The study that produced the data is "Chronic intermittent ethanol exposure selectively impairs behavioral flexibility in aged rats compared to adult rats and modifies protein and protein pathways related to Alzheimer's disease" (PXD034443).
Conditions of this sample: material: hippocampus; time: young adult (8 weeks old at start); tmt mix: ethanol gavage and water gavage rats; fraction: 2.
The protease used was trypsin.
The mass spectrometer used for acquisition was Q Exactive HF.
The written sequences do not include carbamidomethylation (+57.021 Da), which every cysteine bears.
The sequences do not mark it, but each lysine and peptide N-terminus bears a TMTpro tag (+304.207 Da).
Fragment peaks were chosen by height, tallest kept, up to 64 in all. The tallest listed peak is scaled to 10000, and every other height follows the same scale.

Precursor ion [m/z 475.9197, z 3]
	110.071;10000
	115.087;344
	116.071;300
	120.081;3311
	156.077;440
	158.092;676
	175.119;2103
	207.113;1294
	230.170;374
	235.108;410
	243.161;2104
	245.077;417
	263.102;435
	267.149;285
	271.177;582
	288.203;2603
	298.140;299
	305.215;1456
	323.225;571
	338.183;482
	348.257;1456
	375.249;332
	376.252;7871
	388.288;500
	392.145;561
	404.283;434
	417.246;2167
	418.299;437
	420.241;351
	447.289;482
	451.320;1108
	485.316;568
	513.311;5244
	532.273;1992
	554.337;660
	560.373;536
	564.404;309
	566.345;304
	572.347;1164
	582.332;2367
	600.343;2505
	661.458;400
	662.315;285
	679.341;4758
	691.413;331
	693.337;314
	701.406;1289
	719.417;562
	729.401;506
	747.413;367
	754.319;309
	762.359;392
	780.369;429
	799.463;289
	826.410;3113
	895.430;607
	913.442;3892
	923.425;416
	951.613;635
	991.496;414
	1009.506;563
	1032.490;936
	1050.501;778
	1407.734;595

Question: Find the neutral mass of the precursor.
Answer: Computed: 1424.737 Da. Method: (m/z − 1.00728) × 3.

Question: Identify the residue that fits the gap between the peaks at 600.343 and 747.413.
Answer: Observed 147.070, residue mass 147.068, matched to phenylalanine (F).

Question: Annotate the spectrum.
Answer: 175.119 is y_1; 288.203 is y_2; 417.246 is y_3; 532.273 is y_4; 679.341 is y_5; 826.410 is y_6; 913.442 is y_7; 1050.501 is y_8; 376.252 is b_1; 513.311 is b_2; 600.343 is b_3; 747.413 is b_4; 1009.506 is b_6; 158.092 is y_1-NH3; 271.177 is y_2-NH3; 662.315 is y_5-NH3; 895.430 is y_7-H2O; 1032.490 is y_8-H2O; 582.332 is b_3-H2O; 729.401 is b_4-H2O; 991.496 is b_6-H2O; 348.257 is a_1; 485.316 is a_2; 572.347 is a_3; 719.417 is a_4; 207.113 is SF-CO internal; 235.108 is SF internal; 245.077 is DE internal; 263.102 is FD internal; 392.145 is FDE internal; 110.071 is immonium H; 120.081 is immonium F; 305.215 is whole tag

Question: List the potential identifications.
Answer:
1) AHSFFDELR - confident

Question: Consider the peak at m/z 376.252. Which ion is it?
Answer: m/z 376.252 is identified as b_1, representing the first residue (A), charge 1+.